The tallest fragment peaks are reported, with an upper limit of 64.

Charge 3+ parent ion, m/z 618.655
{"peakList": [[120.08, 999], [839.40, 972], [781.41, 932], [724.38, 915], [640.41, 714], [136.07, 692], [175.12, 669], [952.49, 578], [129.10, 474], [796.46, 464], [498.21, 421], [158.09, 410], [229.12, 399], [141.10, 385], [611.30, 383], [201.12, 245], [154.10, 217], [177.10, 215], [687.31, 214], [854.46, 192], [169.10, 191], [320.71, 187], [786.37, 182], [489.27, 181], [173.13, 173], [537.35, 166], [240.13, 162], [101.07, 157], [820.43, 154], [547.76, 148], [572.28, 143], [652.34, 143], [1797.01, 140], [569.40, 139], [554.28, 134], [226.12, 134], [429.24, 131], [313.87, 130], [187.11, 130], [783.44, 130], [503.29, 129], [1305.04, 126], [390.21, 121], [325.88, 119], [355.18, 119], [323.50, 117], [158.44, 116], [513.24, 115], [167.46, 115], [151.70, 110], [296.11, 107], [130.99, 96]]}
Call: QAFNKDVVIDLIC[Carbamidomethyl]YR
How sure: 90%
Modifications: carbamidomethylation on C13; Theoretical neutral mass: 1852.9506 Da; Share of listed intensity explained: 50%; Observed mass: 1852.943 Da; Order not fixed by the main ion series: Q1-V8, C13-Y14
Interpreted peaks: y1 175.12 | y3 498.21 | y4 611.30 | y5 724.38 | y6 839.40 | y7 952.49 | y1-NH3 158.09 | b5-NH3 572.28 | b6-NH3 687.31 | b7-NH3 786.37 | a1 101.07 | ID-CO internal 201.12 | ID internal 229.12 | FNK internal 390.21 | imm. F 120.08 | imm. Y 136.07

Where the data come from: The sample analysed here came from Streptomyces coelicolor A3(2). Sample conditions: strain: A3(2); material: 70S ribosome fraction; genotype: wild type; treatment: untreated. Proteins were digested with trypsin. MS instrument: Q Exactive | fragmentation: HCD.